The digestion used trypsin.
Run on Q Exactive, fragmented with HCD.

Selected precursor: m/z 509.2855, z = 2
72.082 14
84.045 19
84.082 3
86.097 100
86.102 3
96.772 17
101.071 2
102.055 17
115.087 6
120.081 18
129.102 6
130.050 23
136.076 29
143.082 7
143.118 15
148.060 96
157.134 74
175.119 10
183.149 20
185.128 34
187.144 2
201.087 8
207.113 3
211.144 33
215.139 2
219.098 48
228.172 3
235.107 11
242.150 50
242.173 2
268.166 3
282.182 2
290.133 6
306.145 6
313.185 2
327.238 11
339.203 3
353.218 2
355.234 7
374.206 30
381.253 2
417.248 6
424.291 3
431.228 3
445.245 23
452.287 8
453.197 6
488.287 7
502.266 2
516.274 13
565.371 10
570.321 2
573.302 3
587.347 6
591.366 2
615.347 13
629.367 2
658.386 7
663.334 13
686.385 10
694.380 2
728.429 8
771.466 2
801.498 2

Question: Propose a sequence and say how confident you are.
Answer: AIGLPLYAAE
Conf.: 99%

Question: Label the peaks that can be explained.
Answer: 86.097: imm L/I, 148.060: y1, 157.134: a2, 242.150: b3, 219.098: y2, 185.128: b2, 211.144: internal LP, 374.206: internal PLY, 136.076: imm Y, 130.050: y1-18, 445.245: internal PLYA, 183.149: internal LP-28, 84.045: imm E-18, 102.055: imm E, 663.334: y6, 327.238: a4, 235.107: internal YA, 565.371: b6, 452.287: b5, 728.429: b7, 201.087: y2-18, 355.234: b4, 143.082: internal AA, 290.133: y3, 115.087: internal AA-28, 453.197: y4, 306.145: internal YAA, 268.166: internal GLP, 207.113: internal YA-28, 424.291: a5

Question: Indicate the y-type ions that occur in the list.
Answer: y1, y2, y3, y4 and y6.